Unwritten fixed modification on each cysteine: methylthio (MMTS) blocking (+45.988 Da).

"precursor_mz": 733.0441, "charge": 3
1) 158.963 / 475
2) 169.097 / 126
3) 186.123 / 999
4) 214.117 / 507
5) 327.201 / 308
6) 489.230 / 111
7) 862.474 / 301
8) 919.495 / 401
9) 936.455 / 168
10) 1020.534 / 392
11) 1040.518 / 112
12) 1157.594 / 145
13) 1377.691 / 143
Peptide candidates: {"NVLVEHQGYHTGPILNYSR": 0.90}
Monoisotopic mass: 2196.1076 Da | Precursor mass error: +1.3 ppm | Intensity explained: 79% | Bonds covered: 7 of 18 | Precursor neutral mass: 2196.110 Da | Stretches of unproven order: N1-V2, V4-Q7, G8-Y9, P13-R19
Fragment assignments:
1) 158.963 / 475 [none]
2) 169.097 / 126 [none]
3) 186.123 / 999 [a2]
4) 214.117 / 507 [b2]
5) 327.201 / 308 [b3]
6) 489.230 / 111 [none]
7) 862.474 / 301 [y7]
8) 919.495 / 401 [y8]
9) 936.455 / 168 [none]
10) 1020.534 / 392 [y9]
11) 1040.518 / 112 [b9]
12) 1157.594 / 145 [y10]
13) 1377.691 / 143 [y12]

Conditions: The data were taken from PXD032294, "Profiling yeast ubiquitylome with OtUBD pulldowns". This one is from Saccharomyces cerevisiae. The proteins underwent trypsin digestion. Instrument for these spectra: Q Exactive.